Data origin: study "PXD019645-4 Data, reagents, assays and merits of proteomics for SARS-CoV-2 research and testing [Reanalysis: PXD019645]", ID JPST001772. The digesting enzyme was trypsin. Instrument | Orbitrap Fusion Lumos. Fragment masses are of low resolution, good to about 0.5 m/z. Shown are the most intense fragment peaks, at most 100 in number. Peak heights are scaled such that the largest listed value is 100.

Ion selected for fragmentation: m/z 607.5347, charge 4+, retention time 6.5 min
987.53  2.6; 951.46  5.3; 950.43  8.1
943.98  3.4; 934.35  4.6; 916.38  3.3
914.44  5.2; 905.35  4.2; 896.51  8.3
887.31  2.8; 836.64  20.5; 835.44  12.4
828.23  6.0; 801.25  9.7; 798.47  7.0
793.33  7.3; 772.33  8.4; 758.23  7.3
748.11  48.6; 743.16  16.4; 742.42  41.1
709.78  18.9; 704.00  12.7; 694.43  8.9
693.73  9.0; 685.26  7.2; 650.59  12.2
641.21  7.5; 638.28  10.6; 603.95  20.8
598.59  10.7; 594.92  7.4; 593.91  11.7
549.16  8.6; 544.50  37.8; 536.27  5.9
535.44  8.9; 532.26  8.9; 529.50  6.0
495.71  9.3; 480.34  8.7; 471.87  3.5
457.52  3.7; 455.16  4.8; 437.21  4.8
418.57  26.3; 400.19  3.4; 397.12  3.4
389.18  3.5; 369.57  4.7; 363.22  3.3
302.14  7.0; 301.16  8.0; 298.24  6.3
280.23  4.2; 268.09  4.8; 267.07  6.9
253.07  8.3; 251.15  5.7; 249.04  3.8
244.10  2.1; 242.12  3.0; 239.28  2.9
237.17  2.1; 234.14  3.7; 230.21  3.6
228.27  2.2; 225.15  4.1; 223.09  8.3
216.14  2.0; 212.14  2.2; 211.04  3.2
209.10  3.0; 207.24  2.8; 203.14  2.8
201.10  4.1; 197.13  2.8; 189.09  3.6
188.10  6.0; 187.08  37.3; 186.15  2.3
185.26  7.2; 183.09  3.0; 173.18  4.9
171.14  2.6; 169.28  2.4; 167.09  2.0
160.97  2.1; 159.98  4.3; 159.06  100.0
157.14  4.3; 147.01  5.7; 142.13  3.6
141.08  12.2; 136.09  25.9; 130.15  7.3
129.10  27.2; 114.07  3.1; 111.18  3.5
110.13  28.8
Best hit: DADSTEHSTPSLVHDFRPSSNK (99%)
Mods: none
Calculated mass: 2426.1098 Da
Error: -0.1 ppm
Intensity explained: 50%
Cleavages seen: 13 of 21
Neutral mass: 2426.110 Da
Order taken from the database: D1-A2, D3-S4, T5-E6, S8-T9, F16-R17, P18-N21
Fragment ions:
- a(2), 159.06
- y(20)³⁺, 748.11
- y(13)²⁺, 742.42
- y(9)²⁺, 544.50
- b(2), 187.08
- H immonium, 110.13
- y(1)-H2O, 129.10
- y(7)²⁺, 418.57
- y(16)³⁺, 603.95
- y(15)²⁺, 836.64
- y(7), 835.44
- y(11)²⁺, 650.59
- y(10)²⁺, 593.91
- y(12)²⁺, 693.73
- y(5), 532.26
- y(8), 950.43
- y(1), 147.01
- y(8)+i, 951.46
- b(4), 389.18